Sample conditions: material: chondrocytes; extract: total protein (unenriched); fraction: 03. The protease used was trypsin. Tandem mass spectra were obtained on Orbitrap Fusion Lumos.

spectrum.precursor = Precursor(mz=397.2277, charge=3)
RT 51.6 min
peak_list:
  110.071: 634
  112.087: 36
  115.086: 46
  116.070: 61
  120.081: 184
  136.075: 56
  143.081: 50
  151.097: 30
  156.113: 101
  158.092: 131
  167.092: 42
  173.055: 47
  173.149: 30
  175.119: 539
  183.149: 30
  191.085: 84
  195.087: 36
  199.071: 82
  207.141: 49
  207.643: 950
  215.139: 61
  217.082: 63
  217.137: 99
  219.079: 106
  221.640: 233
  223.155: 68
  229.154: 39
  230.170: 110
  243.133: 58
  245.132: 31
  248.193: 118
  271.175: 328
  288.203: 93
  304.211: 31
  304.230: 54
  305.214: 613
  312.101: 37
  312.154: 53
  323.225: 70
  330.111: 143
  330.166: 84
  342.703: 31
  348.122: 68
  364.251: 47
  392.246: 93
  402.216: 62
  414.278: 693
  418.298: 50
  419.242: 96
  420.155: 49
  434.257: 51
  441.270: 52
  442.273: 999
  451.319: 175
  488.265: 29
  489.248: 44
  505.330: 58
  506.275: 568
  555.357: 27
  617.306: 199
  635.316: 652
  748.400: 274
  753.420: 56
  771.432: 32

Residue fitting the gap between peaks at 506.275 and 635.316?
Peak-to-peak difference 129.041; matches glutamate (E), residue mass 129.043.

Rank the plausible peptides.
{"(tmtpro)-HIESMIR": "confident"}

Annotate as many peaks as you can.
442.273 = b1, 414.278 = a1, 635.316 = y5, 110.071 = Imm-H, 305.214 = tag ion, 506.275 = y4, 175.119 = y1, 271.175 = y2-NH3, 748.400 = y6, 221.640 = b1(2+), 617.306 = y5-H2O, 330.111 = int. ESM-H2O, 158.092 = y1-NH3, 219.079 = int. SM, 217.137 = int. MI-CO, 419.242 = y3, 288.203 = y2, 191.085 = int. SM-CO, 330.166 = int. IES, 199.071 = int. ES-H2O, 348.122 = int. ESM, 217.082 = int. ES, 402.216 = y3-NH3, 215.139 = int. IE-CO, 243.133 = int. IE, 753.420 = b4-H2O, 312.154 = int. IES-H2O, 489.248 = y4-NH3, 112.087 = Imm-R-NH3, 771.432 = b4, 245.132 = int. MI, 342.703 = b3(2+), 488.265 = y4-H2O, 555.357 = b2

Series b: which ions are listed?
b1, b2, b3 and b4.